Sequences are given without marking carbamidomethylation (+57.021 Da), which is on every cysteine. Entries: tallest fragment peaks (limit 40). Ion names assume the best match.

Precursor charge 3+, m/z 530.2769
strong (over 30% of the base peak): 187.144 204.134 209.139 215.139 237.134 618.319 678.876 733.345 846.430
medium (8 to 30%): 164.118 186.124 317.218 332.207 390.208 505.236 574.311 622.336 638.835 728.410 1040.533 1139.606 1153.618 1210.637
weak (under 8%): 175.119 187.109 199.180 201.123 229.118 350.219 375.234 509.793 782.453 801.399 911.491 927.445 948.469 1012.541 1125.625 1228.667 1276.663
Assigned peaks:
ion	m/z
y1	175.12
a2	201.12
b2	229.12
y3	375.23
y7	846.43
Candidates:
1. LDSEKGIEDNILSR: 90%
Modified residues: none
Formula: C66H113N19O26
Share of listed intensity explained: 13%
Bond coverage: 4 of 13
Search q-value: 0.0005
Precursor neutral mass: 1587.809 Da
Order not shown by the fragments: L1-D2, S3-I7, E8-I11, L12-S13

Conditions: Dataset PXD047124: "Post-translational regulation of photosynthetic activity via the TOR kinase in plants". Sampled organism(s): Nicotiana benthamiana. Sample conditions: material: leaf. Cleavage enzyme: trypsin. Which instrument and fragmentation? Q Exactive and HCD.